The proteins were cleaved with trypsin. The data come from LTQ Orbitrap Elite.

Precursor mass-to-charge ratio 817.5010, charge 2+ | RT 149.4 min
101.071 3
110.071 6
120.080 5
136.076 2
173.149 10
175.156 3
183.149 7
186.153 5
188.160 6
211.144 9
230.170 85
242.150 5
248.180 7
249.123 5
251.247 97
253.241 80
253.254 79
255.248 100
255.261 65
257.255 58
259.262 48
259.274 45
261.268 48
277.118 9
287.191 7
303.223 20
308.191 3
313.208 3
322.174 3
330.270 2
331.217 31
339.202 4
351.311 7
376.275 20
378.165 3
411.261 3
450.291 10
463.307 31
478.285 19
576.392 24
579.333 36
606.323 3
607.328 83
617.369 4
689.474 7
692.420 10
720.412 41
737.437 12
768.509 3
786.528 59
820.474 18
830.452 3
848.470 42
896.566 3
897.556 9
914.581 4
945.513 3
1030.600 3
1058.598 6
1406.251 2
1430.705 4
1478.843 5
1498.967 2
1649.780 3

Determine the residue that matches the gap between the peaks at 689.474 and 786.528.
The residue matching the gap of 97.054 is proline (P), residue mass 97.053.

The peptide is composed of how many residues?
The peptide has 10 residues.

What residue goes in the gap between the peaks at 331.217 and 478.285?
Here the gap is 147.068, a match for phenylalanine (F) with its residue mass of 147.068.

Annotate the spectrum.
* 376.275 = y1
* 463.307 = y2
* 576.392 = y3
* 689.474 = y4
* 786.528 = y5
* 914.581 = y6
* 331.217 = b1
* 478.285 = b2
* 607.328 = b3
* 720.412 = b4
* 848.470 = b5
* 1058.598 = b7
* 897.556 = y6-NH3
* 830.452 = b5-H2O
* 303.223 = a1
* 450.291 = a2
* 579.333 = a3
* 692.420 = a4
* 820.474 = a5
* 339.202 = internal LQP
* 411.261 = internal PLLS
* 101.071 = imm. Q
* 120.080 = imm. F
* 230.170 = whole tag

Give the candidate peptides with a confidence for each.
#1 (+229.16)-TFELQPLLSK(+229.16), 99%

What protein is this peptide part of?
Uncharacterized protein (AM593_08244, A0A3L5TR06), residues 91 to 100; number of other genes with the same peptide: 1.

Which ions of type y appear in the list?
y1, y2, y3, y4, y5 and y6.

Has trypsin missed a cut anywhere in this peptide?
Zero.